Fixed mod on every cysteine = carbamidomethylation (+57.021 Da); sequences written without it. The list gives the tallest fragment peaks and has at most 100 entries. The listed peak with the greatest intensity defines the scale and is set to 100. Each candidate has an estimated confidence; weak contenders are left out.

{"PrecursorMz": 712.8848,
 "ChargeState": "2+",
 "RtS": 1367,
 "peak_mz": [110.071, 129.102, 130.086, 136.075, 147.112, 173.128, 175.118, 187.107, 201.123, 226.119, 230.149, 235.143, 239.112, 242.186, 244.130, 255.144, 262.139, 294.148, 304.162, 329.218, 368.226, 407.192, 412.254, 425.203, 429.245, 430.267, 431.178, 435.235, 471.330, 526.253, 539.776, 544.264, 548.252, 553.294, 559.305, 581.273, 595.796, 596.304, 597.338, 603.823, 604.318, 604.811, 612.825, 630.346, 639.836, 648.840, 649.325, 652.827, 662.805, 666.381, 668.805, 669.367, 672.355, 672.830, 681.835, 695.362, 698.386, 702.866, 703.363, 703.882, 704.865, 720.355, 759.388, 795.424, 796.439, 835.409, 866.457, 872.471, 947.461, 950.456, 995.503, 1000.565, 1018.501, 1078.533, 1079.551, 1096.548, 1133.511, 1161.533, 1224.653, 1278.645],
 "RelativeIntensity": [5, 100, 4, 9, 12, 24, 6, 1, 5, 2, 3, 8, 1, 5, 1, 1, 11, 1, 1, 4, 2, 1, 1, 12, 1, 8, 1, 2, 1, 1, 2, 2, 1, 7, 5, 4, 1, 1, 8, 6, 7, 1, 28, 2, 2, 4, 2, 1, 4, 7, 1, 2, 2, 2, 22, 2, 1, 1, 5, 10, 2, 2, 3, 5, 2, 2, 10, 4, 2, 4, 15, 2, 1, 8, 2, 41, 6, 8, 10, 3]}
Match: SLKTEAELKYDK - high
PTMs: none
Theoretical neutral mass: 1423.7559 Da
Error: -0.6 ppm
Share of listed intensity explained: 74%
Backbone bonds with an ion: 11 of 11
Protein: Apolipophorins (100120378, A0A7M7G5E8)
Location: 1284-1295
Residues the ladder does not order: none
Fragment assignments: 129.102: y1-H2O, 130.086: y1-NH3, 136.075: immonium Y, 147.112: y1, 173.128: a2, 201.123: b2, 230.149: int(KT), 242.186: int(LK), 244.130: y2-H2O, 262.139: y2, 329.218: b3, 407.192: y3-H2O, 412.254: b4-H2O, 425.203: y3, 430.267: b4, 431.178: int(TEAE), 539.776: y9-H2O^2+, 553.294: y4, 559.305: b5, 603.823: y10-H2O^2+, 604.318: y10-NH3^2+, 612.825: y10^2+, 630.346: b6, 639.836: b11^2+, 666.381: y5, 669.367: y11^2+, 703.882: parent-H2O^2+, 759.388: b7, 795.424: y6, 866.457: y7, 872.471: b8, 995.503: y8, 1000.565: b9, 1078.533: y9-H2O, 1096.548: y9, 1224.653: y10, 1278.645: b11

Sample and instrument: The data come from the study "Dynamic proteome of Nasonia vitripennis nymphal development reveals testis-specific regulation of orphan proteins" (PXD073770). Sample source (organism): Nasonia vitripennis. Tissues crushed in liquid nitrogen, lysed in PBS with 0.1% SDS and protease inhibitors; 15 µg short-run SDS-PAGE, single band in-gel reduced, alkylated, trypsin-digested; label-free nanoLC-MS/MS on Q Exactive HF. Enzyme: trypsin. The spectra were recorded on Q Exactive HF.